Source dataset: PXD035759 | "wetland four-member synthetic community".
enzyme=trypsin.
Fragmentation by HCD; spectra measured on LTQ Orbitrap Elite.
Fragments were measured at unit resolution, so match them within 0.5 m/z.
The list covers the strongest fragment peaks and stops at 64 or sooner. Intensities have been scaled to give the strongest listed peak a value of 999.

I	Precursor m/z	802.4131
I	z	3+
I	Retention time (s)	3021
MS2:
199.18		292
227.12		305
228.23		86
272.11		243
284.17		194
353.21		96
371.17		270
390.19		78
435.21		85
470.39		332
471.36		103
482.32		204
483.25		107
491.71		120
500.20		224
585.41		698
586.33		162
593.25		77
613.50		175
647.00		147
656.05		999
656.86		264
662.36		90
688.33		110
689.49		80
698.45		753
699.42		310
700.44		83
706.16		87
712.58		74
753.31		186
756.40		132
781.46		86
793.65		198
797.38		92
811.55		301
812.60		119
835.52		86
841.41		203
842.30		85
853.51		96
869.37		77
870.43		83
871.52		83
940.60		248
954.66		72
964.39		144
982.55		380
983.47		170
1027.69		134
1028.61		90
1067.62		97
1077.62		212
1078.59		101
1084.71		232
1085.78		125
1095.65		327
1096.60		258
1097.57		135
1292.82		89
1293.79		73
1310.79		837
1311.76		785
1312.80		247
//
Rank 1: LLYSAGTM[Oxidation]EIPEGSEIIDVVPR (very strong, 99%)
Formula: C106H173N25O36S | Calculated monoisotopic mass: 2404.2196 Da | Error: -0.9 ppm | Protein's organism: Ruminiclostridium cellulolyticum
Marked peaks:
ion	m/z
y2	272.11
y3	371.17
y4	470.39
y5	585.41
y6	698.45
y7	811.55
y8	940.60
y9	1027.69
y10	1084.71
y12	1310.79
y12++	656.05
y13++	712.58
b2	227.12
b3	390.19
b8	853.51
b9	982.55
b10	1095.65
y7-H2O	793.65
y12-H2O++	647.00
b7-H2O	688.33
b8-H2O	835.52
b10-H2O	1077.62
a2	199.18
a9	954.66
y4 13C	471.36
y5 13C	586.33
y6 13C	699.42
y7 13C	812.60
b9 13C	983.47
y9 13C	1028.61
b10-H2O 13C	1078.59
y10 13C	1085.78
b10 13C	1096.60
y12 13C	1311.76